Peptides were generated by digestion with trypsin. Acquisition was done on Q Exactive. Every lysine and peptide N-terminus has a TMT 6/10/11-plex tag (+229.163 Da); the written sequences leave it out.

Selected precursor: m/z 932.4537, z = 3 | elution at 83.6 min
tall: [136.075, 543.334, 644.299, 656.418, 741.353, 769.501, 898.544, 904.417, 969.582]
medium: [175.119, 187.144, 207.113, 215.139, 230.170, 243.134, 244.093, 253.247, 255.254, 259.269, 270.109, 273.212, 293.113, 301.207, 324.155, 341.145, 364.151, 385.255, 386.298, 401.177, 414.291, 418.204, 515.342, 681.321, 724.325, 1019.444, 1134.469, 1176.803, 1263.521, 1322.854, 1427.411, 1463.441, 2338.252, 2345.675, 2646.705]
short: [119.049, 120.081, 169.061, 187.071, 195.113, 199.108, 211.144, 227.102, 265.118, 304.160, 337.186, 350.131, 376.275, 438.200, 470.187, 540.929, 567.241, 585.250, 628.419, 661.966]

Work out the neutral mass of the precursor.
First m/z − 1.00728, then × 3: 2794.339 Da.

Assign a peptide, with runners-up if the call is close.
AIEILEAYEGTLEDDYPPENER (near certain)

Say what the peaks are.
mz,ion
136.075,immonium Y
169.061,int. EG-H2O
175.119,y1
187.071,int. EG
187.144,int. TL-CO
195.113,int. PP
199.108,int. PE-CO
215.139,int. TL
227.102,int. PE
230.170,intact tag
243.134,int. IE
244.093,int. EN
265.118,y4-H2O++
273.212,a1
293.113,int. YE
301.207,b1
304.160,y2
324.155,int. PPE
341.145,int. PEN
364.151,int. EAY
386.298,a2
401.177,y3-NH3
414.291,b2
418.204,y3
438.200,int. PPEN
470.187,int. PENE
515.342,a3
543.334,b3
567.241,int. PPENE
628.419,a4
644.299,y5
656.418,b4
724.325,y6-NH3
741.353,y6
769.501,b5
898.544,b6
904.417,y7
969.582,b7
1019.444,y8
1134.469,y9
1263.521,y10

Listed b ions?
b1, b2, b3, b4, b5, b6 and b7.

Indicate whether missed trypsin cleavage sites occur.
Zero.

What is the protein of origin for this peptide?
Uncharacterized protein (KIW84_058243, A0A9D5AP37, Pisum sativum), residues 215 to 236.